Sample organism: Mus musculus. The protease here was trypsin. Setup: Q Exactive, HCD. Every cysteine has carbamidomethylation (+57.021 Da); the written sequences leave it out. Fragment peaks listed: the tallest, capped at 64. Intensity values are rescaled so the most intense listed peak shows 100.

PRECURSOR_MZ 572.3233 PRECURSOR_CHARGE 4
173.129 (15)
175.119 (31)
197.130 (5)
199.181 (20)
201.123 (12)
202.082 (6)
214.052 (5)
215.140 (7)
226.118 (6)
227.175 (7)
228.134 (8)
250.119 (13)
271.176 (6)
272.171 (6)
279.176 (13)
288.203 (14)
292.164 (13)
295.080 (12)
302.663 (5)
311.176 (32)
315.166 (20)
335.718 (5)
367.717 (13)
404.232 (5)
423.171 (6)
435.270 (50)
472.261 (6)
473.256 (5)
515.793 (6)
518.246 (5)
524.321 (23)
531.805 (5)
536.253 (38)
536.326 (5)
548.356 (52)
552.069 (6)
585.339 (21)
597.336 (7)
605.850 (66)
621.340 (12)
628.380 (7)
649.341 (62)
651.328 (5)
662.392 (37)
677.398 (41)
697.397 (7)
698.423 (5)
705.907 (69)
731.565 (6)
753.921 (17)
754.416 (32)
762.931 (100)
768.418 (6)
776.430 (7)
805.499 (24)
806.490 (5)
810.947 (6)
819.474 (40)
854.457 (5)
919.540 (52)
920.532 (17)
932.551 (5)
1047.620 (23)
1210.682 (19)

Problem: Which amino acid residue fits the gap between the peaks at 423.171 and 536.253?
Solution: Spacing 113.082 -> leucine or isoleucine (L/I), residue mass 113.084.

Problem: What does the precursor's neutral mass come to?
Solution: Applying (m/z − 1.00728) × 4 yields 2285.264 Da.

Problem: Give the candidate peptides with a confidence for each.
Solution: M(+15.99)M(+15.99)KLIINSLYKNKEIFLR
Probability correct: 0.99

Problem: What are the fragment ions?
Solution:
173.129	int SL-CO
175.119	y1
199.181	int LI-CO
201.123	int SL
202.082	int NS
227.175	int LI
228.134	int IN
271.176	y2-NH3
288.203	y2
292.164	int YK
295.080	b2
315.166	int INS
404.232	y9^3
423.171	b3
435.270	y3
472.261	b4-CH4SO
518.246	b4-H2O
524.321	y8^2
536.253	b4
548.356	y4
585.339	b5-CH4SO
597.336	y9-NH3^2
605.850	y9^2
649.341	b5
662.392	y10^2
677.398	y5
697.397	y11-NH3^2
698.423	b6-CH4SO
705.907	y11^2
753.921	y12-H2O^2
754.416	y12-NH3^2
762.931	y12^2
805.499	y6
810.947	y13-NH3^2
819.474	y13^2
919.540	y7
932.551	y15^2
1047.620	y8
1210.682	y9

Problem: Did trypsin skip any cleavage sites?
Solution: The count is 3, after K3, K11 and K13.

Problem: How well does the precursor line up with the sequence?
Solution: The theoretical value, m/z 572.3233, yields a relative error of +0.1 ppm.

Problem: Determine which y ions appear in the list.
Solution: y1, y2, y3, y4, y5, y6, y7, y8, y9, y10, y11, y12, y13 and y15.